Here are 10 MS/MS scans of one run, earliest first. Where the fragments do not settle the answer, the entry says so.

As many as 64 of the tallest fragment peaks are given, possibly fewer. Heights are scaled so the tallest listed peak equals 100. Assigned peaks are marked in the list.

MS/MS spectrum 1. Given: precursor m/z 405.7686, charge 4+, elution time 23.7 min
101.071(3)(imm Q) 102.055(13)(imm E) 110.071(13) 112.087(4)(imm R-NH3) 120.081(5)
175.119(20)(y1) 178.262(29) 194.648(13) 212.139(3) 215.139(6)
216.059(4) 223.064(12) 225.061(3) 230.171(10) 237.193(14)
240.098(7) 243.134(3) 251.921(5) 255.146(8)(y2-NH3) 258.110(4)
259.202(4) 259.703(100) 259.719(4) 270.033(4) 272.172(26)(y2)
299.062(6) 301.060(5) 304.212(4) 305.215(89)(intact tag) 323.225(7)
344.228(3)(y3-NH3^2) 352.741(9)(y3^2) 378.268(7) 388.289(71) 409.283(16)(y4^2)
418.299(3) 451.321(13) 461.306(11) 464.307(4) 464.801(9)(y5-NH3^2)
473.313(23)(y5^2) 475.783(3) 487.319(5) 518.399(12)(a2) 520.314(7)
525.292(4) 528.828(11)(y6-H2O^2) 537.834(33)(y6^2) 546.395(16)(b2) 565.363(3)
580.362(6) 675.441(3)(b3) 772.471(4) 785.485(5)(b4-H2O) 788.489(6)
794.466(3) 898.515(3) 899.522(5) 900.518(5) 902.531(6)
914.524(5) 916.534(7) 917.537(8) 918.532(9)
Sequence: K[+304.2071]LEQLK[+304.2071]PR
Certainty: very likely, 95%
Formula: C61[13C]14H132N16[15N]4O18
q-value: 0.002

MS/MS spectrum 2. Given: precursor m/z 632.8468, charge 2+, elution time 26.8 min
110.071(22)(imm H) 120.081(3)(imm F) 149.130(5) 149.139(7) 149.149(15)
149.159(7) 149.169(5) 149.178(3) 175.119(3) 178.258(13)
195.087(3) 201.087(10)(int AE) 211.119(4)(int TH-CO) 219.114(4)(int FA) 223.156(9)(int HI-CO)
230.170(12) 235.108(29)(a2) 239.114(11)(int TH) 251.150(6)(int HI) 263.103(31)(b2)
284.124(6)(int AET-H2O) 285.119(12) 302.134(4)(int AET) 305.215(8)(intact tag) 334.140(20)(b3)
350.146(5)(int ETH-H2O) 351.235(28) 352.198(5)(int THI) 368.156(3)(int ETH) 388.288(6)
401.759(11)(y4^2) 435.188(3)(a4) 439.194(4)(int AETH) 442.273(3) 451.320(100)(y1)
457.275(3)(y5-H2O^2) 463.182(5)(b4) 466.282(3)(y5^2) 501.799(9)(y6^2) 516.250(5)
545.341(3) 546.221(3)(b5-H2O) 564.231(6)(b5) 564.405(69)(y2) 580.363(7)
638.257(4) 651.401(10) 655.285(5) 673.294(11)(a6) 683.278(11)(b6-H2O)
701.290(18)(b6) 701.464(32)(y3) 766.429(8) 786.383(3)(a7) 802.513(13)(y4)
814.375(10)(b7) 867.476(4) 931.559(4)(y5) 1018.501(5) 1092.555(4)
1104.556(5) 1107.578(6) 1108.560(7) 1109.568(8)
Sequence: DFAETHIK[+304.2071]
Certainty: near certain, 99%
Formula: C51[13C]7H90N12[15N]2O17
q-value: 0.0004

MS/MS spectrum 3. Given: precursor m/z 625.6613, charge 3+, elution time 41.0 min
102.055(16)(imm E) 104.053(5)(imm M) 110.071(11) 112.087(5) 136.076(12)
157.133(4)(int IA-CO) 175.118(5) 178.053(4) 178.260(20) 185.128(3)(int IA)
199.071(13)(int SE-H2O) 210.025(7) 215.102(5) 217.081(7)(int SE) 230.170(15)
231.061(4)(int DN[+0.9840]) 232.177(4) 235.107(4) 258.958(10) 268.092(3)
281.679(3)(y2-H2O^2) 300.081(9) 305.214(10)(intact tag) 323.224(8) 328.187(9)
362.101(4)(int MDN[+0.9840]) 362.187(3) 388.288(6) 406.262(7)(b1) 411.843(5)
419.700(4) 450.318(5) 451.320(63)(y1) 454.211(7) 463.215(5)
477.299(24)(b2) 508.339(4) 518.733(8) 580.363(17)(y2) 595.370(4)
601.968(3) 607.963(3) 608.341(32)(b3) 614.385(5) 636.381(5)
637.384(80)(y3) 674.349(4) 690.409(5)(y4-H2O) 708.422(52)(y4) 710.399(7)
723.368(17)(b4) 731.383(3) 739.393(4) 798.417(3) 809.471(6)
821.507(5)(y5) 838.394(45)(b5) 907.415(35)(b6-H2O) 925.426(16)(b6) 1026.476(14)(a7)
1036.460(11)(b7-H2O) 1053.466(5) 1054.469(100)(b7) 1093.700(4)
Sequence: [+304.2071]-TAMDN[+0.9840]SEIAGEK[+304.2071]
Certainty: near certain, 99%
Formula: C66[13C]14H133N15[15N]4O29S
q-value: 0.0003

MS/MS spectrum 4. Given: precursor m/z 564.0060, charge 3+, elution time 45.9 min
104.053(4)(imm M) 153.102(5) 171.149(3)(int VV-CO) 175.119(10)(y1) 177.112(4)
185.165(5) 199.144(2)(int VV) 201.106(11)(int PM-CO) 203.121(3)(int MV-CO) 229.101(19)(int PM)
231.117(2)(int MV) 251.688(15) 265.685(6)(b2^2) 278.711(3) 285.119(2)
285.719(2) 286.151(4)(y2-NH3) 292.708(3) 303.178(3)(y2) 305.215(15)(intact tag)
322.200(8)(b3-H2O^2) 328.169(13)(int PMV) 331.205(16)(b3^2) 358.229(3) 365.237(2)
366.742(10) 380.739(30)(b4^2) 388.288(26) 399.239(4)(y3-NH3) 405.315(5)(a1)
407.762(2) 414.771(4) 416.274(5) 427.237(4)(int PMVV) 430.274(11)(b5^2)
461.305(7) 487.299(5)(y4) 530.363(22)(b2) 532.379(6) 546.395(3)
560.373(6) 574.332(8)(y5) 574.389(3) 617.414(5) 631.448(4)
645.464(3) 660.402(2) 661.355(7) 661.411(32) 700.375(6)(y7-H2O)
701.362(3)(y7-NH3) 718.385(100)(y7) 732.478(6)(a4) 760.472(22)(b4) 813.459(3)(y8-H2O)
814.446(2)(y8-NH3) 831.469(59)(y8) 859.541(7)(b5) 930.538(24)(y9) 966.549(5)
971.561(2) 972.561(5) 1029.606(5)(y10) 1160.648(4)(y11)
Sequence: K[+304.2071]PMVVLGSSALQR
Certainty: very likely, 90%
Other candidates: [+304.2071]-KPMVVLGSSALQR [long shot, 10%]
Formula: C68[13C]7H133N19[15N]2O20S
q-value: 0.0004

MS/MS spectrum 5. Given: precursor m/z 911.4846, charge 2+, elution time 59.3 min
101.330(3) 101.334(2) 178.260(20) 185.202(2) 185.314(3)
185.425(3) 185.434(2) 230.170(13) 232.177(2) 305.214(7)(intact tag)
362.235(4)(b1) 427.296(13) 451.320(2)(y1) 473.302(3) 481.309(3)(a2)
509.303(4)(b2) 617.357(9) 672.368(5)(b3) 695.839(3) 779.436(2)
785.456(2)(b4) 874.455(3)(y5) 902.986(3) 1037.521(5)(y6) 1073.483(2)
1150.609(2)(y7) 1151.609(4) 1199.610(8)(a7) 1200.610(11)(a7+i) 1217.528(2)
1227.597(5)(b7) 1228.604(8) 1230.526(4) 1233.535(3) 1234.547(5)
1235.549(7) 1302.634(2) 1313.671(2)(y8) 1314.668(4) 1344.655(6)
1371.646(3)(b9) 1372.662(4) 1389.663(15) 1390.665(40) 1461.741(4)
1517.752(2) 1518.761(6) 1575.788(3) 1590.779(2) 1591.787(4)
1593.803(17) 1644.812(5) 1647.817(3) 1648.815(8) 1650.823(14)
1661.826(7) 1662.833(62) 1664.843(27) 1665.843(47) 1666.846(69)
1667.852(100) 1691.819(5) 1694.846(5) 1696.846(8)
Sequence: [+304.2071]-GFYIYQEGSK[+304.2071], carrying a sodium ion in place of a proton (+21.982 Da) at an undetermined site
Certainty: toss-up, 40%

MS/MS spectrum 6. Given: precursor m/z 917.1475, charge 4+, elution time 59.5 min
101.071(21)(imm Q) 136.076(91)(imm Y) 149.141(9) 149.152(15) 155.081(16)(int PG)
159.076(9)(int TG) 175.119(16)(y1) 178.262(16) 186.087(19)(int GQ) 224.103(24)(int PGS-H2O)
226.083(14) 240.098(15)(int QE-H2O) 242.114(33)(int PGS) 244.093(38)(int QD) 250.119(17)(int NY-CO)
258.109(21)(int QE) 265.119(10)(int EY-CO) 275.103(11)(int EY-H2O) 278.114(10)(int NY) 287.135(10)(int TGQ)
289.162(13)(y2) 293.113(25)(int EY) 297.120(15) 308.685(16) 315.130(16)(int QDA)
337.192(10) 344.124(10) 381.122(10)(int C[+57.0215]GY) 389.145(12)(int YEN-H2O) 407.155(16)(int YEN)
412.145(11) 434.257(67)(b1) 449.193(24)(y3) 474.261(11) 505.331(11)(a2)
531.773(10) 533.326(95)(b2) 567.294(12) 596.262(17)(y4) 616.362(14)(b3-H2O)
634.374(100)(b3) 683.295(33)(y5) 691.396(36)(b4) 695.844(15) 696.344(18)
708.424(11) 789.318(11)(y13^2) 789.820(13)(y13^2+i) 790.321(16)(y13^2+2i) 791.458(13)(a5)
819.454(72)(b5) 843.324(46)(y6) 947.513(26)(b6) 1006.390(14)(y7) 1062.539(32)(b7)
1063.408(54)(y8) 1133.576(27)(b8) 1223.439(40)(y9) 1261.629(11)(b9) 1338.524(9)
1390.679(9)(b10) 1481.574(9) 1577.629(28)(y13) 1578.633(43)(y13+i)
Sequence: [+304.2071]-EVTGQQDAQEYENYQPGSLC[+57.0215]GYC[+57.0215]SFC[+57.0215]NR at M+1
Certainty: toss-up, 55%
Other candidates: [+304.2071]-EVTGQQDAQEYEN[+0.9840]YQPGSLC[+57.0215]GYC[+57.0215]SFC[+57.0215]NR [long shot, 30%]; [+304.2071]-EVTGQQDAQEYENYQ[+0.9840]PGSLC[+57.0215]GYC[+57.0215]SFC[+57.0215]NR [long shot, 10%]

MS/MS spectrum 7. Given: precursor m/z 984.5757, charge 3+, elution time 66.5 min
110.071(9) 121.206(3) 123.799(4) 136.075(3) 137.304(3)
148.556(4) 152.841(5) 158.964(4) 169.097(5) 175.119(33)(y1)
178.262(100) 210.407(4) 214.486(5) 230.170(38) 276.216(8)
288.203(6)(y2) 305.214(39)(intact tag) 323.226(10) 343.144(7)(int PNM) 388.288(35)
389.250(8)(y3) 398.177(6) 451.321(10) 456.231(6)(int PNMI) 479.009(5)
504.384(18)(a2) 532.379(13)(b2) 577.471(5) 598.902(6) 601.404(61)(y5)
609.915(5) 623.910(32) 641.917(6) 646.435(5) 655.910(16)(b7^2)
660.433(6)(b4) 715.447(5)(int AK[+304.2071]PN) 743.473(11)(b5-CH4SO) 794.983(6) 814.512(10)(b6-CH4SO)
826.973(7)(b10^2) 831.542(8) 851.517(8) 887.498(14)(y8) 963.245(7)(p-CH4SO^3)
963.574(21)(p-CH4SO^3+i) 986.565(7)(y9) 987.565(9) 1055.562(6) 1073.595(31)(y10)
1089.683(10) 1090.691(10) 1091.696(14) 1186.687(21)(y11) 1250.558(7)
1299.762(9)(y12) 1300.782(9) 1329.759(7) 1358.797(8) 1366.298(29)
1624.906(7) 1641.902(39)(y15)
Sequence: [+304.2071]-KVAGM[+15.9949]AK[+304.2071]PNMIISVNGDLVTIR
Certainty: near certain, 99%
Formula: C117[13C]14H229N31[15N]4O36S2

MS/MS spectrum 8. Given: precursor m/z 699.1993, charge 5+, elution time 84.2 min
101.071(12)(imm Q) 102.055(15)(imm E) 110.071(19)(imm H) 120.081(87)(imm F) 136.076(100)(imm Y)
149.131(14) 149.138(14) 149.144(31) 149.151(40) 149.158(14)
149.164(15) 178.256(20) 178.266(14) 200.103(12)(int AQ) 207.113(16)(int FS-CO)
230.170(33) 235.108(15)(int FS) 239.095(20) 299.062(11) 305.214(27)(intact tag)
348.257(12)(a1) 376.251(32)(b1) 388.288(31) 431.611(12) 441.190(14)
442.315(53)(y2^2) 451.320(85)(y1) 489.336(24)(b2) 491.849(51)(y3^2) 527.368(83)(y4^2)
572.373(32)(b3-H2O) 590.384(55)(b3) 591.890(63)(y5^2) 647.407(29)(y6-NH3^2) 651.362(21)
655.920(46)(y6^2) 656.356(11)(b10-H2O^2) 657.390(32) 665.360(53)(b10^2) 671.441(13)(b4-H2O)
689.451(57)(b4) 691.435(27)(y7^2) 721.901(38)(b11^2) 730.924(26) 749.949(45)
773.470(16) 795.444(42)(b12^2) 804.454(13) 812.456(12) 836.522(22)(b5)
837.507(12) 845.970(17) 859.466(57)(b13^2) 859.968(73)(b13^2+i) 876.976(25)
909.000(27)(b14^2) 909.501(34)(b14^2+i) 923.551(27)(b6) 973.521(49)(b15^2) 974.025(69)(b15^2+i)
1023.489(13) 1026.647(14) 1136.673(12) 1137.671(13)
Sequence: [+304.2071]-AITVFSPDGHLFQVEYAQEAVK[+304.2071]K[+304.2071] at M+2
Certainty: near certain, 99%
Formula: C143[13C]21H256N32[15N]6O44
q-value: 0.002

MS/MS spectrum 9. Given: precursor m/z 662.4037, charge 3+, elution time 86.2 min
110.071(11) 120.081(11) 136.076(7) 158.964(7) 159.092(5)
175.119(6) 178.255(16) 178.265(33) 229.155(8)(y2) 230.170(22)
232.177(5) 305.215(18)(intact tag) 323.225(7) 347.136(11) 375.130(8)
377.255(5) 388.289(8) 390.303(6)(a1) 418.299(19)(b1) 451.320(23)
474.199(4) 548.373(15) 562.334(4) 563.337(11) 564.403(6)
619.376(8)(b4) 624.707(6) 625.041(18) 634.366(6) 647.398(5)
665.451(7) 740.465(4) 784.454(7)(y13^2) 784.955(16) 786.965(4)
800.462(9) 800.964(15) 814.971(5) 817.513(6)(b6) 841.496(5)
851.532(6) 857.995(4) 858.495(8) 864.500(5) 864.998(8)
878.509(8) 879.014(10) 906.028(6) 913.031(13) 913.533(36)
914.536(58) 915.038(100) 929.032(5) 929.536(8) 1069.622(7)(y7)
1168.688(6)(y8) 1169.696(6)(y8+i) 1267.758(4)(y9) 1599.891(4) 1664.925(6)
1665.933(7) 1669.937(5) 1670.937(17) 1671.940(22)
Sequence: [+304.2071]-LGGSVVVSLEGK[+304.2071]PL + a sodium ion in place of a proton (+21.982 Da) (site open)
Certainty: toss-up, 40%

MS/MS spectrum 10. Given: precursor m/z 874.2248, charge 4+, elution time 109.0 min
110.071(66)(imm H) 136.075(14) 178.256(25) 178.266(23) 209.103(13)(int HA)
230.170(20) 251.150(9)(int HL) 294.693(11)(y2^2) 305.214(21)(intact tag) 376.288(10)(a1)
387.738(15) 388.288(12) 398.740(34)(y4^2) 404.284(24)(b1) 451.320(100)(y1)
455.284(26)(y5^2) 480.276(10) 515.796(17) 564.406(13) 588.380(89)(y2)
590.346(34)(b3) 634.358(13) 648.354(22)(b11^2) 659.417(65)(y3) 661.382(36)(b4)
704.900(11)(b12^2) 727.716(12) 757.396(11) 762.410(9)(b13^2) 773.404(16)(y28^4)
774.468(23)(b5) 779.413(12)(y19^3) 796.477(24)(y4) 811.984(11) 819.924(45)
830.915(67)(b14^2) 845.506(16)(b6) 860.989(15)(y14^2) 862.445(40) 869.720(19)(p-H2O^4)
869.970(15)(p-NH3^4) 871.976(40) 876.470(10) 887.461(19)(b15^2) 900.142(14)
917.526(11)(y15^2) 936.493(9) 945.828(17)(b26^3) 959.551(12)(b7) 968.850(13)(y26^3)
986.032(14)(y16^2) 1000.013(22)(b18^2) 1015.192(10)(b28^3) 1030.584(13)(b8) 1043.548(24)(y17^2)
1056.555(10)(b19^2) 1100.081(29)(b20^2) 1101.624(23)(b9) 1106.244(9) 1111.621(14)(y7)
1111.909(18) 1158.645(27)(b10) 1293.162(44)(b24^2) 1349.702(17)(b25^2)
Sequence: [+304.2071]-VADALANAAGHLDDLPGALSALSDLHAHK[+304.2071] with a sodium ion in place of a proton (+21.982 Da); the site is not settled
Certainty: very likely, 90%

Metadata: Organism(s): Mus musculus. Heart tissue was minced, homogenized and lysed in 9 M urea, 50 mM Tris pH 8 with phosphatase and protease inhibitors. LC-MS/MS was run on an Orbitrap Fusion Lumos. Conditions of this sample: material: heart. Proteins were subjected to digestion with trypsin. These are HCD spectra acquired on Orbitrap Fusion Lumos.